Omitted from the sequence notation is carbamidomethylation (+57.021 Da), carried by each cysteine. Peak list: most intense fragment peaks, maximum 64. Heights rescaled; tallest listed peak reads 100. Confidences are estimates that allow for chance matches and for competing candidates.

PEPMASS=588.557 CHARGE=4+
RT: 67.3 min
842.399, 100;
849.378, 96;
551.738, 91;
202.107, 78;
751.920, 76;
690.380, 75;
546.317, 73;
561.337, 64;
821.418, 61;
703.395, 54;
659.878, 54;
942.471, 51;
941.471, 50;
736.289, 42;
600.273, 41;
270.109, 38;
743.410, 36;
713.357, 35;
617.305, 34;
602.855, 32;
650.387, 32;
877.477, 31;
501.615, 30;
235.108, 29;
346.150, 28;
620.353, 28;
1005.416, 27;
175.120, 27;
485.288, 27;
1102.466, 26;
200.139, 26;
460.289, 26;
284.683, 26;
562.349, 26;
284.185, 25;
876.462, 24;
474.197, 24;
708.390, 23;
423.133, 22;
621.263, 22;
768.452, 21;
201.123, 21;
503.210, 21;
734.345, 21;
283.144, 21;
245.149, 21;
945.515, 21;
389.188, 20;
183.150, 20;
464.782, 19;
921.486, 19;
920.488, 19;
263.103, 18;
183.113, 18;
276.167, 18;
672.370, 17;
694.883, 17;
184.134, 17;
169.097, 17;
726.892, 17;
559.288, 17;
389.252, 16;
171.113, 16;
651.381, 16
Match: IPGDFGFDPSNLYSRPELAKK [highly likely, 90%]
Formula: C108H163N27O32
Theoretical neutral mass: 2350.1957 Da
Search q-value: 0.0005
Organism: Ectocarpus siliculosus
Observed mass: 2350.199 Da
Marked peaks: y8 2+ = 464.782 | y9 2+ = 546.317 | y10 2+ = 602.855 | y11 2+ = 659.878 | y12 2+ = 703.395 | y13 2+ = 751.920 | y13 3+ = 501.615 | b7 = 734.345 | b8 = 849.378 | y12-NH3 2+ = 694.883 | y13-NH3 2+ = 743.410 | a2 = 183.150 | PGD internal = 270.109 | PGDFG internal = 474.197 | PGDFGF internal = 621.263

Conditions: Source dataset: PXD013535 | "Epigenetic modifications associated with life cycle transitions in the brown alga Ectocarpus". The biological source of the sample is Ectocarpus siliculosus. The sample: strain: Ec32; material: histones from isolated nuclei; extract: acid-extracted histones, SDS-PAGE gel band, protease digest. The digest was prepared with trypsin. Run on Q Exactive HF-X, fragmented with HCD.